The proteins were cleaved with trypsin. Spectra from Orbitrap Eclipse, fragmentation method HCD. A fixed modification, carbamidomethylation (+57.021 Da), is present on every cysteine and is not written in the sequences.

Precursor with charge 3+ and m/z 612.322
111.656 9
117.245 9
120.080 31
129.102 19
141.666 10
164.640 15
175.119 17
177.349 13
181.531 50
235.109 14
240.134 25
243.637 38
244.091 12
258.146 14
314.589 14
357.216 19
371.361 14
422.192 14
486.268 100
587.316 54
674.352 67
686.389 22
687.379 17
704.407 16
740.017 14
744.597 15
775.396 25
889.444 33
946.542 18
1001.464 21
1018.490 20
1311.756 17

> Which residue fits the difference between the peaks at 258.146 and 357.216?
The difference is 99.070, which corresponds to valine (V), residue mass 99.068.

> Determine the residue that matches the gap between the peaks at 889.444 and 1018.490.
They sit 129.046 apart, and that matches glutamate (E) (residue mass 129.043).

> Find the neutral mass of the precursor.
The neutral mass is 1833.944 Da, from (m/z − 1.00728) × 3.

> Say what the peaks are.
Imm-F 120.080
y1 175.119
int SF 235.109
b2-H2O 240.134
y4++ 243.637
b2 258.146
b3 357.216
y4 486.268
y5 587.316
y6 674.352
b6-H2O 686.389
b6-NH3 687.379
b6 704.407
y7 775.396
y8 889.444
b8 946.542
y9-NH3 1001.464
y9 1018.490

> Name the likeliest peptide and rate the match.
EKVISFIENTSTPVDR (prob. 0.99)

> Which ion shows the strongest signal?
Peak m/z 486.268 -> y4: the last 4 residues (PVDR), charge 1+.

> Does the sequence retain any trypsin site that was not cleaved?
The number of missed sites is 1: after K2.

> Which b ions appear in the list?
b2, b3, b6 and b8.

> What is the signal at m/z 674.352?
The signal at m/z 674.352 is annotated y6: the last 6 residues (STPVDR), charge 1+.